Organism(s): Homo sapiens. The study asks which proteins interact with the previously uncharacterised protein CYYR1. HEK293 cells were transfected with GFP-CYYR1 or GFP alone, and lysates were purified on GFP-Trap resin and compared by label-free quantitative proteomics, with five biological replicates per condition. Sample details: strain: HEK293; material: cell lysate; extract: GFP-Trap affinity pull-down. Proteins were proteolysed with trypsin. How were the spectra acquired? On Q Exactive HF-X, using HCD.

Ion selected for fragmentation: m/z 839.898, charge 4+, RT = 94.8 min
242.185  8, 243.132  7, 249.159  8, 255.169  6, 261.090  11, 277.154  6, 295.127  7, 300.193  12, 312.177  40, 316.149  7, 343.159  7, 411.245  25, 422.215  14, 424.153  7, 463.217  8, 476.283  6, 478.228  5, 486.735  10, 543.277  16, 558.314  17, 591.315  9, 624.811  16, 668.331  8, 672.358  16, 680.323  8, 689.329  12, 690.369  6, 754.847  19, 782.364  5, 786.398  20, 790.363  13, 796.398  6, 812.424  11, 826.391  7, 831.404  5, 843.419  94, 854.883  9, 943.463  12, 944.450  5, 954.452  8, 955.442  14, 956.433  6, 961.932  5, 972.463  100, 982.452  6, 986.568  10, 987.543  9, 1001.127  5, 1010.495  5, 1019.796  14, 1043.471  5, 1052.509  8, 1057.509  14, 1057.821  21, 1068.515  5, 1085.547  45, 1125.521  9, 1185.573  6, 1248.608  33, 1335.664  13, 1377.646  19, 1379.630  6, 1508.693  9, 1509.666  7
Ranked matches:
1. SVLGGD[Dehydrated]CLLKFSLDVCEAM[Oxidation]EYLEGNNFVHR	0.10
2. SVLGGDCLLKFSLD[Dehydrated]VCEAM[Oxidation]EYLEGNNFVHR	0.10
3. SVLGGDCLLKFSLDVCE[Dehydrated]AM[Oxidation]EYLEGNNFVHR	0.10
4. SVLGGDCLLKFS[Dehydrated]LDVCEAM[Oxidation]EYLEGNNFVHR	0.05
Identified fragments (top candidate):
972.463 y8+
843.419 y7+
1085.547 y9+
312.177 y2+
1248.608 y10+
411.245 y3+
786.398 y6+
1377.646 y11+
558.314 y4+
543.277 y9++
672.358 y5+
624.811 y10++
422.215 y7++
1019.796 y27+++
955.442 y8-NH3+
300.193 b3+
689.329 y11++
486.735 y8++
249.159 int YL-CO
463.217 int FSLD
242.185 int LK
954.452 y8-H2O+
680.323 y11-H2O++
243.132 int LE
826.391 y7-NH3+
316.149 int SLD
277.154 int YL
476.283 int LKFS
1068.515 y9-NH3+